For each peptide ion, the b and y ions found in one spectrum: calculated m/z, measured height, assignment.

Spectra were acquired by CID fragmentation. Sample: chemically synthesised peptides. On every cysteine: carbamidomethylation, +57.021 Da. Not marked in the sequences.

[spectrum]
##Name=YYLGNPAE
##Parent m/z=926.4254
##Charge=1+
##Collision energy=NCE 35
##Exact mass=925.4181
#m/z	Intensity	Annotation
316.150	420	y3
327.134	110	b2
430.193	140	y4
440.218	90	b3
487.215	140	y5
497.239	20	b4
600.299	560	y6
611.282	1000	b5
708.335	120	b6
763.362	40	y7
779.372	370	b7

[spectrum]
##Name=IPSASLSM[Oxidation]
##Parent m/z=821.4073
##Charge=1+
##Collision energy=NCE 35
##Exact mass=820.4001
#m/z	Intensity	Annotation
253.085	140	y2
298.176	40	b3
366.169	80	y3
369.213	130	b4
453.201	210	y4
456.245	670	b5
524.238	200	y5
569.329	1000	b6
611.271	170	y6
656.361	630	b7
708.323	650	y7

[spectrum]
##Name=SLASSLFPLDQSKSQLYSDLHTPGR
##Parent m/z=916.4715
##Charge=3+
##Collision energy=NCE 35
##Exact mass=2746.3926
#m/z	Intensity	Annotation
329.193	40	y3
340.696	10	y6²⁺
359.193	10	b4
430.241	40	y4
523.257	80	y9²⁺
559.309	30	b6
567.300	40	y5
643.828	10	y11²⁺
680.384	60	y6
687.344	20	y12²⁺
706.377	40	b7
731.383	10	b14²⁺
751.392	20	y13²⁺
794.908	20	y14²⁺
795.411	50	y7
803.430	10	b8
851.954	10	b16²⁺
858.937	60	y15²⁺
882.443	50	y8
972.992	30	y17²⁺
1021.519	1000	y18²⁺
1031.541	30	b10
1034.515	20	b19²⁺
1045.506	40	y9
1095.053	630	y19²⁺
1151.595	130	y20²⁺
1158.590	30	y10
1159.599	90	b11
1195.111	150	y21²⁺
1210.111	90	b22²⁺
1238.627	130	y22²⁺
1274.146	110	y23²⁺
1373.681	10	y12
1374.726	10	b13

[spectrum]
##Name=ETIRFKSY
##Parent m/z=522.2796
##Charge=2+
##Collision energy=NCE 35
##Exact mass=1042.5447
#m/z	Intensity	Annotation
182.081	150	y1
231.098	40	b2
250.645	270	b4²⁺
269.113	520	y2
350.692	20	y5²⁺
388.227	80	b6²⁺
397.208	90	y3
407.235	100	y6²⁺
431.743	700	b7²⁺
457.758	640	y7²⁺
500.283	300	b4
544.277	80	y4
647.351	70	b5
700.378	120	y5
775.446	1000	b6
813.462	120	y6
862.478	70	b7
914.509	60	y7

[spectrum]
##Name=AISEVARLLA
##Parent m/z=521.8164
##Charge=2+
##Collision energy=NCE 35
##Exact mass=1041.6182
#m/z	Intensity	Annotation
185.128	20	b2
203.139	20	y2
316.223	20	y3
364.208	40	b7²⁺
401.203	20	b4
420.751	320	b8²⁺
429.756	40	y8²⁺
472.324	60	y4
477.293	1000	b9²⁺
486.298	30	y9²⁺
500.271	100	b5
543.361	70	y5
571.309	20	b6
642.430	40	y6
727.410	70	b7
771.472	10	y7
840.494	340	b8
858.504	80	y8
953.578	10	b9

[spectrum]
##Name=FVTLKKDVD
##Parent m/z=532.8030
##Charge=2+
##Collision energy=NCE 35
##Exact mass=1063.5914
#m/z	Intensity	Annotation
233.113	60	y2
247.144	320	b2
302.669	20	y5²⁺
348.140	150	y3
359.211	30	y6²⁺
409.735	1000	y7²⁺
416.750	40	b7²⁺
459.269	220	y8²⁺
461.276	20	b4
466.284	320	b8²⁺
476.235	200	y4
589.371	10	b5
604.330	250	y5
717.414	250	y6
818.462	920	y7
832.493	110	b7
917.530	20	y8
931.561	20	b8

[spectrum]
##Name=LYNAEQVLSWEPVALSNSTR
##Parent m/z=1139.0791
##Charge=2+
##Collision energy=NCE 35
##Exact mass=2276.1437
#m/z	Intensity	Annotation
462.235	10	b4
477.242	30	y4
564.274	170	y5
591.277	10	b5
677.358	130	y6
719.336	30	b6
730.381	10	y13²⁺
748.395	240	y7
818.404	100	b7
847.463	20	y8
931.488	160	b8
944.516	1000	y9
1001.005	70	y18²⁺
1018.520	100	b9
1073.559	900	y10
1204.600	160	b10
1259.638	400	y11
1333.642	360	b11
1346.670	690	y12
1459.754	340	y13
1529.763	100	b13
1558.822	100	y14
1600.801	60	b14
1686.881	60	y15
1713.885	110	b15
1800.917	20	b16
1815.924	20	y16
1914.960	20	b17

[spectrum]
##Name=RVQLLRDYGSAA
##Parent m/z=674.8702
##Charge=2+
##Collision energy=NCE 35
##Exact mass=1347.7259
#m/z	Intensity	Annotation
256.177	20	b2
370.172	20	y7²⁺
383.756	80	b6²⁺
384.235	70	b3
426.714	10	y8²⁺
441.269	1000	b7²⁺
468.209	20	y5
483.256	10	y9²⁺
497.319	50	b4
522.801	40	b8²⁺
551.312	60	b9²⁺
583.236	10	y6
594.828	70	b10²⁺
596.820	20	y11²⁺
610.404	110	b5
630.346	230	b11²⁺
739.337	20	y7
766.505	20	b6
852.421	40	y8
881.532	30	b7
965.505	50	y9
1093.564	40	y10
1192.632	60	y11

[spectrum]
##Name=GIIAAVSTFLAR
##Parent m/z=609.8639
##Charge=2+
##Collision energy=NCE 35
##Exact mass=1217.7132
#m/z	Intensity	Annotation
175.119	40	y1
246.156	270	y2
284.197	120	b3
355.234	340	b4
359.240	270	y3
426.271	370	b5
432.751	10	y8²⁺
468.269	20	y9²⁺
506.309	540	y4
524.811	210	y10²⁺
525.340	830	b6
581.353	140	y11²⁺
694.388	1000	y6
713.419	150	b8
793.457	770	y7
860.488	150	b9
864.494	430	y8
935.531	290	y9
973.572	370	b10
1044.609	190	b11
1048.615	50	y10

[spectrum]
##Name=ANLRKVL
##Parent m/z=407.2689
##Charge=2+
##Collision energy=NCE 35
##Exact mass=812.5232
#m/z	Intensity	Annotation
132.102	40	y1
186.087	60	b2
231.170	70	y2
292.187	20	b5²⁺
314.729	40	y5²⁺
341.722	1000	b6²⁺
359.265	20	y3
371.750	150	y6²⁺
455.272	30	b4
515.366	50	y4
583.367	240	b5
628.450	90	y5
682.436	100	b6